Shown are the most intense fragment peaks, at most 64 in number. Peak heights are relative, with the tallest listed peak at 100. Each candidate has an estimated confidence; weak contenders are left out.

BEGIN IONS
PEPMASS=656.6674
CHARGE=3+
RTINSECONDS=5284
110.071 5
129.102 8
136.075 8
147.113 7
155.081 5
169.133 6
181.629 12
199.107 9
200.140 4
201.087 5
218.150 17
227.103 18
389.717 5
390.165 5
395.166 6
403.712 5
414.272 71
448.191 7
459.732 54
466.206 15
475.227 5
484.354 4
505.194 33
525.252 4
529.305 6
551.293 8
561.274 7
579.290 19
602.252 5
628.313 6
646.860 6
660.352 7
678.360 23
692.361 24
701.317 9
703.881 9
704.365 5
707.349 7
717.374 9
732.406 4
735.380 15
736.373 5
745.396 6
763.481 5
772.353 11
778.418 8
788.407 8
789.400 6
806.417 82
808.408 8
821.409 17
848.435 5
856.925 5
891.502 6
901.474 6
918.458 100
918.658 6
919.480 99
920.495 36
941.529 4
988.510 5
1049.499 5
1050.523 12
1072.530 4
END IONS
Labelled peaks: 147.113 y1 +K | 218.150 y2 +A | 414.272 y4 +PV | 692.361 y6 +YD | 821.409 y7 +E | 918.458 y8 +P | 459.732 y8^2 | 1049.499 y9 +M | 525.252 y9^2 | 201.087 b2 +EA | 395.166 b4 +GH | 466.206 b5 +A | 579.290 b6 +L | 678.360 b7 +V | 735.380 b8 +G | 806.417 b9 +A | 403.712 b9^2 | 129.102 y1-H2O | 200.140 y2-H2O | 778.418 y15-H2O^2 | 448.191 b5-H2O | 561.274 b6-H2O | 660.352 b7-H2O | 717.374 b8-H2O | 788.407 b9-H2O | 551.293 a6 | 199.107 int(PE-CO) | 227.103 int(PE) | 390.165 int(PEY) | 505.194 int(PEYD) | 701.317 int(PEYDPV) | 110.071 immonium H | 136.075 immonium Y
ID: EAGHALVGALMPEYDPVAK
Probability correct: 0.99
Modifications: none; Chemical formula: C88H138N22O27S; Share of listed intensity explained: 66%; Backbone bonds with an ion: 14 of 18

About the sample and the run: Organism(s): Arabidopsis thaliana. Experimental condition: genotype: DCS2 overexpression (YFP tag); treatment: immunoprecipitation bait DCS2 (YFP tag). The protease here was trypsin. Acquired on Orbitrap Fusion with HCD.